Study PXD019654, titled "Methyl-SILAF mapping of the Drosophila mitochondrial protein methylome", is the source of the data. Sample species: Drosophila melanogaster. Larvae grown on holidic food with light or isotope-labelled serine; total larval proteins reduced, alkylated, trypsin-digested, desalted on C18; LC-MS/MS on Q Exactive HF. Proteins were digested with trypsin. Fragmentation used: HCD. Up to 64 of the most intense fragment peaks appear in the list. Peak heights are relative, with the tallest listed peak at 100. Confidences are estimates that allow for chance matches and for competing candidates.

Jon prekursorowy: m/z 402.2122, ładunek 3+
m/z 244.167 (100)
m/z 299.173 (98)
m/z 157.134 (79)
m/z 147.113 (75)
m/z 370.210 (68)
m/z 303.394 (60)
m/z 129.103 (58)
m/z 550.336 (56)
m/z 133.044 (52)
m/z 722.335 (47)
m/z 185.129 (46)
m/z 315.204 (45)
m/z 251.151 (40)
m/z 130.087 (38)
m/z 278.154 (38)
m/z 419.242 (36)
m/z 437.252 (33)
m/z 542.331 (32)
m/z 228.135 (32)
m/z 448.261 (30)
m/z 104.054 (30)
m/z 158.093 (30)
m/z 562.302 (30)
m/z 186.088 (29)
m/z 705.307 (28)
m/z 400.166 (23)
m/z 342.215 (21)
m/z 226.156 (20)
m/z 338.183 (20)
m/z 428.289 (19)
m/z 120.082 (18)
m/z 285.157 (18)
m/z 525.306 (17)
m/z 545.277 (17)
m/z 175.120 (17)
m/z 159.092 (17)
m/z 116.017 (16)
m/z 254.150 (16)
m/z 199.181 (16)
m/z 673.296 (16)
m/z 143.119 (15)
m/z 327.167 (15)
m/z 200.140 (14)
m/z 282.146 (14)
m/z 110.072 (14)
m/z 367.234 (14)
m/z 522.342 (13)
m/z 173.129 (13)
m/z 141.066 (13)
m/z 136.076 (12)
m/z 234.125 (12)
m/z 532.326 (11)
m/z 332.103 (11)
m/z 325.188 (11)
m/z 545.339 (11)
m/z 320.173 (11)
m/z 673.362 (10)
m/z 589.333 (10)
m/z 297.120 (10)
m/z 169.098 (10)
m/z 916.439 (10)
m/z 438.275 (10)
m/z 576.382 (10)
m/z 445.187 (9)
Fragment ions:
- y1, 147.113
- y2, 278.154
- y4, 448.261
- y5, 562.302
- y6, 722.335
- b2, 185.129
- b3, 299.173
- b4, 370.210
- y1-H2O, 129.103
- y1-NH3, 130.087
- y5-NH3, 545.277
- y6-NH3, 705.307
- b3-NH3, 282.146
- a2, 157.134
- a4, 342.215
- int(NGL), 285.157
- int(C(+57.02)NG), 332.103
- int(LC(+57.02)NG), 445.187
- imm(M), 104.054
- imm(C(cam)), 133.044
Candidate peptides:
1) ALNALC(+57.02)NGLMK [99%]
Modified residues: carbamidomethylation on C6 | Formula: C50H89N15O15S2 | Backbone bonds with an ion: 8 of 10 | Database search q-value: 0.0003 | Protein match: Probable enoyl-CoA hydratase, mitochondrial (Echs1, Q7JR58) | Observed mass: 1203.615 Da
Probable second peptide in the scan: LHSVLLNIAPK (3+), giving y2 244.167, b2 251.151, y3 315.204, b3 338.183, y4 428.289, b4 437.252, y5 542.331, b5 550.336